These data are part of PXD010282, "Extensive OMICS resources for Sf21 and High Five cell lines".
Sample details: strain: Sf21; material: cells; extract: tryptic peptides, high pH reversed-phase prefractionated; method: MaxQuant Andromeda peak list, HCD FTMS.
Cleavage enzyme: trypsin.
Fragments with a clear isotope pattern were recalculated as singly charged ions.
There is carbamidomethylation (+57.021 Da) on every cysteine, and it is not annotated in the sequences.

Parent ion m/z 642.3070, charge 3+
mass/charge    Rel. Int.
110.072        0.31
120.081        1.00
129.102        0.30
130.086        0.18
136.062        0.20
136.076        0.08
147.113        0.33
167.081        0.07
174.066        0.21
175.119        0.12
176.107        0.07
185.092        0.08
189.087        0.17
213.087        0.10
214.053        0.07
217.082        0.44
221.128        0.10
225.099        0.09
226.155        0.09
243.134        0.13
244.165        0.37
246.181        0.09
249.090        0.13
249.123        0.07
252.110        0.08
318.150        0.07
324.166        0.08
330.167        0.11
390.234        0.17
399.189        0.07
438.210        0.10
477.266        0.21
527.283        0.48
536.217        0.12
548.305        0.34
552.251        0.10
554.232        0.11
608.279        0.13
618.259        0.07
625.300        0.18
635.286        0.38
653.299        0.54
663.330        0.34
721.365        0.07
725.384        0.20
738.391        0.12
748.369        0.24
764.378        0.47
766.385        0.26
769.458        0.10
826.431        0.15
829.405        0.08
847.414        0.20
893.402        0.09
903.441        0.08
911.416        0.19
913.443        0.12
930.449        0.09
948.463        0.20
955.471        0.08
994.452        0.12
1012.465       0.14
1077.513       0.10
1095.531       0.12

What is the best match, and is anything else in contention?
VSHNNTIFTM[+15.9949]TDASGSVK - secure, 99%

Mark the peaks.
imm H = 110.072, imm F = 120.081, y1-H2O = 129.102, y1-NH3 = 130.086, y1 = 147.113, int(TD-CO) = 189.087, int(TD) = 217.082, int(FT-CO) = 221.128, int(SH) = 225.099, y2 = 246.181, int(TM[+15.9949]) = 249.090, int(FT) = 249.123, int(HN) = 252.110, b6-H2O(2+) = 318.150, b3 = 324.166, y4 = 390.234, b4 = 438.210, y5 = 477.266, y6 = 548.305, b5 = 552.251, a6 = 625.300, b6-H2O = 635.286, b6 = 653.299, y7 = 663.330, a7 = 738.391, b7-H2O = 748.369, y8 = 764.378, b7 = 766.385, y9-CH4SO = 847.414, y9-H2O = 893.402, y9 = 911.416, b8 = 913.443, y10-CH4SO = 948.463, y10-H2O = 994.452, y10 = 1012.465, y11-CH4SO = 1095.531

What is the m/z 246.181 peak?
The signal at m/z 246.181 is annotated y2: the last 2 residues (VK), charge 1+.

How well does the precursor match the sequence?
-0.2 ppm, based on a calculated m/z of 642.3072.